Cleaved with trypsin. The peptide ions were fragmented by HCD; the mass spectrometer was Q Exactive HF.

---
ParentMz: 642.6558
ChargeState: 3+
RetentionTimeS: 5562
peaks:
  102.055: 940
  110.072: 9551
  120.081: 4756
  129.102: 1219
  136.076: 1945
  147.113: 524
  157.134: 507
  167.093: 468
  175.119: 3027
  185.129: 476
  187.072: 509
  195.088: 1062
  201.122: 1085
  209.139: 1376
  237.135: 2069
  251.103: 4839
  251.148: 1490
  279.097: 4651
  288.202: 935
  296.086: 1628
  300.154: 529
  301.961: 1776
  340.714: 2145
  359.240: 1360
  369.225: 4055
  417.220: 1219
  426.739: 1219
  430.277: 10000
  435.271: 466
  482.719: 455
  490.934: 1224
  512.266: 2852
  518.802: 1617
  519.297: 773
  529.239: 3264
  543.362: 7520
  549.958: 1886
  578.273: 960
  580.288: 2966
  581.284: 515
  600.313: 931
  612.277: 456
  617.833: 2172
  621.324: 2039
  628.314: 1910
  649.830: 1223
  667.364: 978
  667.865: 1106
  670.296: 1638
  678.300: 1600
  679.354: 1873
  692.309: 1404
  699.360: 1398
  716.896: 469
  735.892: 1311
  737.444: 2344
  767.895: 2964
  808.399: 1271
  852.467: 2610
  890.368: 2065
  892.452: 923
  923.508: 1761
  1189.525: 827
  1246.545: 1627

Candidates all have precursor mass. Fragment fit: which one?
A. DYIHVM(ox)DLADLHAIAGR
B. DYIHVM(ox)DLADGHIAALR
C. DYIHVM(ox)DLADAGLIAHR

The answer is B.

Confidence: high
Peak labels:
m/z 175.119: y1
m/z 288.202: y2
m/z 359.240: y3
m/z 430.277: y4
m/z 543.362: y5
m/z 340.714: y6++
m/z 737.444: y7
m/z 369.225: y7++
m/z 852.467: y8
m/z 426.739: y8++
m/z 923.508: y9
m/z 518.802: y10++
m/z 649.830: y12++
m/z 699.360: y13++
m/z 767.895: y14++
m/z 512.266: y14+++
m/z 549.958: y15+++
m/z 279.097: b2
m/z 529.239: b4
m/z 628.314: b5
m/z 890.368: b7
m/z 1189.525: b10
m/z 1246.545: b11
m/z 692.309: b12++
m/z 617.833: y12-CH4SO++
m/z 667.364: y13-CH4SO++
m/z 735.892: y14-CH4SO++
m/z 251.103: a2
m/z 600.313: a5
m/z 621.324: precursor-CH4SO+++
m/z 157.134: internal-LA-CO
m/z 167.093: internal-GH-CO
m/z 185.129: internal-LA
m/z 187.072: internal-AD
m/z 195.088: internal-GH
m/z 209.139: internal-HV-CO
m/z 237.135: internal-HV
m/z 300.154: internal-DLA
m/z 110.072: imm. H
m/z 136.076: imm. Y
m/z 667.865: y13-CH4SO++ iso1